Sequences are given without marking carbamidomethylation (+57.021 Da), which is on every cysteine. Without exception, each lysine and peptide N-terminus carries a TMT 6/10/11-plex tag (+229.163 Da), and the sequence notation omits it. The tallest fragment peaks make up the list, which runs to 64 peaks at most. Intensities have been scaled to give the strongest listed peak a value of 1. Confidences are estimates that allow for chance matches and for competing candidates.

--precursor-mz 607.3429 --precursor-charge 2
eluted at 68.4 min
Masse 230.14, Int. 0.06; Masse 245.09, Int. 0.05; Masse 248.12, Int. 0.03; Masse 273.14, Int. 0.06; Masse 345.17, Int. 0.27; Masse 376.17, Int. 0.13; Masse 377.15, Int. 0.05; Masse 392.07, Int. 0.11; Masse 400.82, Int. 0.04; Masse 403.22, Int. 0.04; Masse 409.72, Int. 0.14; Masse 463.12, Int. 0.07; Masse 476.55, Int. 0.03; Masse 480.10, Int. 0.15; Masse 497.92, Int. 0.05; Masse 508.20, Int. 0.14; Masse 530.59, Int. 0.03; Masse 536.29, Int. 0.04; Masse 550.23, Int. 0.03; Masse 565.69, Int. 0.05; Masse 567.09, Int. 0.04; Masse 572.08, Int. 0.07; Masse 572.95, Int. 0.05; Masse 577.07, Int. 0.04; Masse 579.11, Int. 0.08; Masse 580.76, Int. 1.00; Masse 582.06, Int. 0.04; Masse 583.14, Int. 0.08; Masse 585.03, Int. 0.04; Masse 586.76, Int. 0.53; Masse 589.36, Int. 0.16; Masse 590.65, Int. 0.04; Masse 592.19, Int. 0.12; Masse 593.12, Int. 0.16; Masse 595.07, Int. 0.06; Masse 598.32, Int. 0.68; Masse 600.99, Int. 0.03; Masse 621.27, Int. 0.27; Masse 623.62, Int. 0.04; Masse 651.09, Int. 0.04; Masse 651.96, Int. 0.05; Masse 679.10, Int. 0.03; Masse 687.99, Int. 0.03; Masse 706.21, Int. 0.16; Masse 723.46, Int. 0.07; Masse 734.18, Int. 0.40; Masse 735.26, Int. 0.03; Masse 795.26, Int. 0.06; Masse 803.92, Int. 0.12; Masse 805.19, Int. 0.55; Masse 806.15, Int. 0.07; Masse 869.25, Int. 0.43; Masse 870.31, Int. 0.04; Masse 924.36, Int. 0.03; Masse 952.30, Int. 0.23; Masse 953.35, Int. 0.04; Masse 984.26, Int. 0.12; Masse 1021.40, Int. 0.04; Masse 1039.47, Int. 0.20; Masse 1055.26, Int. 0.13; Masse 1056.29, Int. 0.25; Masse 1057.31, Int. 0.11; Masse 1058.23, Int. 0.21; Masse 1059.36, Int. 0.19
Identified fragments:
ion	m/z
y6	706.21
y7	869.25
b2	508.20
b3	621.27
b4	734.18
b5	805.19
b6	952.30
b7	1039.47
y3-NH3	392.07
y4-NH3	463.12
b7-H2O	1021.40
a6	924.36
y4 or a2	480.10
y5 or a3	593.12
precursor-H2O(2+)	598.32
b4 iso1	735.26
b5 iso1	806.15
y7 iso1	870.31
b6 iso1	953.35
Interpretation: DYLIAFSR - very high, 99%
Formula: C54[13C]4H89N12[15N]O15; Theoretical neutral mass: 1212.6706 Da; Mass error: +0.6 ppm; Backbone bonds with an ion: 7 of 7; Protein's organism: Mus musculus

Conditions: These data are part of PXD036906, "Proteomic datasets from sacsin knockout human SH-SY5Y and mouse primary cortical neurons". The analysed material came from Mus musculus. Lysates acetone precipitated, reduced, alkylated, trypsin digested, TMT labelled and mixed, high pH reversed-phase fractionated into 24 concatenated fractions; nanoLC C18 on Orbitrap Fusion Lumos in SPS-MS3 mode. Cleaved with trypsin. Dissociation method: CID. Fragments were measured at unit resolution, so match them within 0.5 m/z.